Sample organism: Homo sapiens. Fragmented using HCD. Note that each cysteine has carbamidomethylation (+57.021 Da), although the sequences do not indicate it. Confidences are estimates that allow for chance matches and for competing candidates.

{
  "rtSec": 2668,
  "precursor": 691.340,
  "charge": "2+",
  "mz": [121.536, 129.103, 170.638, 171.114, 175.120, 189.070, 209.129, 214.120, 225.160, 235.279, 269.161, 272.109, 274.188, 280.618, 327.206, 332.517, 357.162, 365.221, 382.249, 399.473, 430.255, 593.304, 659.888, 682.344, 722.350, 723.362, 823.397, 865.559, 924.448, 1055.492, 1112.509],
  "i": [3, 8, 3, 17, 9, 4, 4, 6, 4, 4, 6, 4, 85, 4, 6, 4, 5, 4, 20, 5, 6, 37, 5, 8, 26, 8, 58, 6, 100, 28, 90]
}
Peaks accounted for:
175.120 → y1 +R
274.188 → y2 +V
593.304 → y5 +GFD
722.350 → y6 +E
823.397 → y7 +T
924.448 → y8 +T
1055.492 → y9 +M
1112.509 → y10 +G
171.114 → b2 +LG
327.206 → b4 +VG
682.344 → precursor-H2O 2+
189.070 → int. GM
214.120 → int. GVG
Top hit: LGVGMTTEGFDVR
Probability correct: 90%
Modifications: none
Elemental formula: C59H96N16O20S
Bond coverage: 9 of 12
Taxon: Homo sapiens
Neutral mass: 1380.665 Da